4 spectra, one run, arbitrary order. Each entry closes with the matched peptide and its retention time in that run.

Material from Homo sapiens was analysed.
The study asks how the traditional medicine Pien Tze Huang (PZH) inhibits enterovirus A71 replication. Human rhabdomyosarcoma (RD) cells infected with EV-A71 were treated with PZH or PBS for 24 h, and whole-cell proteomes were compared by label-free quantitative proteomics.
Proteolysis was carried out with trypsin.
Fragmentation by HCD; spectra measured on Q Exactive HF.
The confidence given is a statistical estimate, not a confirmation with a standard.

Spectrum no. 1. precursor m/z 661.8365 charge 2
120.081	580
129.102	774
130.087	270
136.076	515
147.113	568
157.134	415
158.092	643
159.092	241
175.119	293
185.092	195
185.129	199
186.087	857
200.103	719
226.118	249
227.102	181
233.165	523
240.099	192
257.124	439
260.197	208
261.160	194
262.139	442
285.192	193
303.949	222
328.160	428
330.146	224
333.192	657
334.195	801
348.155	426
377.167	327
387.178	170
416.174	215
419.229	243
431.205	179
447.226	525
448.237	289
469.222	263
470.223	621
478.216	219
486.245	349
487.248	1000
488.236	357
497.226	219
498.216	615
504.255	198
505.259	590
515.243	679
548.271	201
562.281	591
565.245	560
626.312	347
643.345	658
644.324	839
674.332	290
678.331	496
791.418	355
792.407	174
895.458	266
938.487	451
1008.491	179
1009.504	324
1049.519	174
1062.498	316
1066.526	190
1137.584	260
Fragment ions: 147.113 y1, 262.139 y2, 377.167 y3, 478.216 y4, 565.245 y5, 678.331 y6, 791.418 y7, 938.487 y8, 1066.526 y9, 1137.584 y10, 186.087 b2, 257.124 b3, 129.102 y1-H2O, 130.087 y1-NH3, 1049.519 y9-NH3, 240.099 b3-NH3, 158.092 a2, 120.081 immonium F
Likeliest peptide: NAAQFLLSTN(+0.98)DK
Match probability: 99%
RT: 45.2 min

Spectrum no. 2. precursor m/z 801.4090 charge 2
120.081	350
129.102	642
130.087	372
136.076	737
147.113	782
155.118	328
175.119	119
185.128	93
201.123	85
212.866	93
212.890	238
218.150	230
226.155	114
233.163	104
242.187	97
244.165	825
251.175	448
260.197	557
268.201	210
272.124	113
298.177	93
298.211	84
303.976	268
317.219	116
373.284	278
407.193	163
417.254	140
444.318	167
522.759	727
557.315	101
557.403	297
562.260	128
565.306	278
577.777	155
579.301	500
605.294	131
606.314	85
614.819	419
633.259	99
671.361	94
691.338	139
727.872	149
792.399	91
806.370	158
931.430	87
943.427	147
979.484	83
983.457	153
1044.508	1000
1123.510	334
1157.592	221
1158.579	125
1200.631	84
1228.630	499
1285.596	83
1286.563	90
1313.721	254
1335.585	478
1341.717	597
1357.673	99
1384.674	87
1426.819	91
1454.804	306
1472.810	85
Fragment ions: 147.113 y1, 218.150 y2, 317.219 y3, 691.338 y6, 806.370 y7, 943.427 y8, 1357.673 y12, 727.872 y13 2+, 577.777 b10 2+, 1285.596 b11, 1384.674 b12, 129.102 y1-H2O, 130.087 y1-NH3, 201.123 y2-NH3, 792.399 parent-H2O 2+, 120.081 immonium F
Likeliest peptide: FPSLLTHN(+0.98)ENMVAK
Match probability: 95%
RT: 47.8 min

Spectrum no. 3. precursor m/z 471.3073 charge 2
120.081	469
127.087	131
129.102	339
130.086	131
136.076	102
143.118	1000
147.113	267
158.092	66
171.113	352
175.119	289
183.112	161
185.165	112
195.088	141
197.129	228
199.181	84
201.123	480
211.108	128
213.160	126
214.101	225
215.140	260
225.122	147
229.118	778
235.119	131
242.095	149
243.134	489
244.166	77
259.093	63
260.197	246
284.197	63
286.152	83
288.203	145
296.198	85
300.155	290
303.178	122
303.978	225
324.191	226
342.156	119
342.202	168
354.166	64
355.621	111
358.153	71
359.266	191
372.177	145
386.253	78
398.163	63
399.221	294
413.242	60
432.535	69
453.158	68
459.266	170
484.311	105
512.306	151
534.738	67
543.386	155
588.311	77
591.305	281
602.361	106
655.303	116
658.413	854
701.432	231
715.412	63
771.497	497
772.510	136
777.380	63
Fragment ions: 147.113 y1, 260.197 y2, 359.266 y3, 543.386 y5, 658.413 y6, 771.497 y7, 386.253 y7 2+, 171.113 b2, 284.197 b3, 399.221 b4, 129.102 y1-H2O, 130.086 y1-NH3, 143.118 a2, 300.155 internal LN(+0.98)A, 342.202 internal LLN(+0.98), 413.242 internal LLN(+0.98)A
Likeliest peptide: GLLN(+0.98)AIVIK
Match probability: 99%
RT: 56.1 min

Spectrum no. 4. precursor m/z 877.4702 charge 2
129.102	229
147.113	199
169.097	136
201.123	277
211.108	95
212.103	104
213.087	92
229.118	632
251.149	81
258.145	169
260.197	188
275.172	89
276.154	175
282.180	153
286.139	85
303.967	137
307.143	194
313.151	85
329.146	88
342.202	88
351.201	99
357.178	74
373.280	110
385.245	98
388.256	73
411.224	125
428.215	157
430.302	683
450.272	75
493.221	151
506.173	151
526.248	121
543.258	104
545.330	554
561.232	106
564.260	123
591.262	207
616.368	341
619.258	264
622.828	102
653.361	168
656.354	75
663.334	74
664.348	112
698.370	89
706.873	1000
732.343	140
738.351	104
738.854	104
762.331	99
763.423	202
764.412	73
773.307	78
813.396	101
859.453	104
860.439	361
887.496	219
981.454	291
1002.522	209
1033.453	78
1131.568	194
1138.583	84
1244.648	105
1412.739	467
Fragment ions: 147.113 y1, 275.172 y2, 388.256 y3, 887.496 y7, 1002.522 y8, 1131.568 y9, 1244.648 y10, 622.828 y10 2+, 1412.739 y12, 706.873 y12 2+, 229.118 b2, 342.202 b3, 129.102 y1-H2O, 258.145 y2-NH3, 211.108 b2-H2O, 201.123 a2, 282.180 internal LPA, 411.224 internal PALE, 526.248 internal PALEN(+0.98)
Likeliest peptide: EVLPALEN(+0.98)NKEQIQK
Match probability: 95%
RT: 33.9 min